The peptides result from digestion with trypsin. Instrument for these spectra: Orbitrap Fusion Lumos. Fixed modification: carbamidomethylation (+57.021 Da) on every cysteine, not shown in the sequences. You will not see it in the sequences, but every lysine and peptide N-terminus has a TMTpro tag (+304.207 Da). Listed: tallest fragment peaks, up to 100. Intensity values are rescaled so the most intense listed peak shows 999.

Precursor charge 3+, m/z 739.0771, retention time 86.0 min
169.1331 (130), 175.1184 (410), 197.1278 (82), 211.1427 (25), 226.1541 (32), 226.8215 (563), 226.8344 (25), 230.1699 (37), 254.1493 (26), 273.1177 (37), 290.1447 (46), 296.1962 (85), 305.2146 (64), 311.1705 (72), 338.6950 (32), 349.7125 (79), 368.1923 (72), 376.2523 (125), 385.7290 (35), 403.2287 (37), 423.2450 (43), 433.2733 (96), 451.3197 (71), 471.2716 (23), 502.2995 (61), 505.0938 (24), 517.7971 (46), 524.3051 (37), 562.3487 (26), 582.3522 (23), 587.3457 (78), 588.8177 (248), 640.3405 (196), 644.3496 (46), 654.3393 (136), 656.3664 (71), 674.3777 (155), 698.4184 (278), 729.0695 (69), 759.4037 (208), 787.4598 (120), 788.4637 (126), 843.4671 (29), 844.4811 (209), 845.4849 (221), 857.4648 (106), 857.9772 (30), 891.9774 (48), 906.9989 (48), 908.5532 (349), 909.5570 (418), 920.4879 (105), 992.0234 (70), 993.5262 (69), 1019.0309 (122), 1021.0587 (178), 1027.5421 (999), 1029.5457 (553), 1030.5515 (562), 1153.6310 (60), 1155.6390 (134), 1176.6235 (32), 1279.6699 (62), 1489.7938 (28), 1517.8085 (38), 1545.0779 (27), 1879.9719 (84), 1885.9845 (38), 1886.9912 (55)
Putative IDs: no peptide assigned